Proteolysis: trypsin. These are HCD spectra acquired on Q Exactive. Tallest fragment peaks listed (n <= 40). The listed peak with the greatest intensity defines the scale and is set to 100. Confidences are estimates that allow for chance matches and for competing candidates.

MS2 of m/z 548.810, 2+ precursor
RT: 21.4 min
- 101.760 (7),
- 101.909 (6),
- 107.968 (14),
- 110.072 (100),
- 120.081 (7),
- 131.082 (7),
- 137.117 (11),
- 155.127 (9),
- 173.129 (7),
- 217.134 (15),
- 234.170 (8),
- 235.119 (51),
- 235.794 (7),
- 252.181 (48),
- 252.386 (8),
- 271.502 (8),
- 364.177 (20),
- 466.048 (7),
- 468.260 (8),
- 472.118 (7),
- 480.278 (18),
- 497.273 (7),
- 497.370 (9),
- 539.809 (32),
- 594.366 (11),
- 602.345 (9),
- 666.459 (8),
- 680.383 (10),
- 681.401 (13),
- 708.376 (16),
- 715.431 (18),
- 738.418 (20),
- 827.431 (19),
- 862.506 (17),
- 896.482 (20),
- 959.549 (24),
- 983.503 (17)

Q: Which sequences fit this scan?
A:
#1 HPFIVNHPK(+8.01) (0.99)

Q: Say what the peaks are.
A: {"immonium H": 110.07, "immonium F": 120.08, "y1-H2O": 137.12, "y1": 155.13, "y2-H2O": 234.17, "b2": 235.12, "y2": 252.18, "b3-H2O": 364.18, "y8++": 480.28, "parent-H2O++": 539.81, "y5": 602.35, "a6": 680.38, "b6": 708.38, "y6": 715.43, "b7-H2O": 827.43, "y7": 862.51, "y8": 959.55}

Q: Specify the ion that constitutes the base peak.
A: The ion immonium H accounts for m/z 110.072: the immonium ion of histidine.

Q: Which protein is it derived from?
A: Double-stranded RNA-specific adenosine deaminase (ADAR, P55265), residues 1097 to 1105.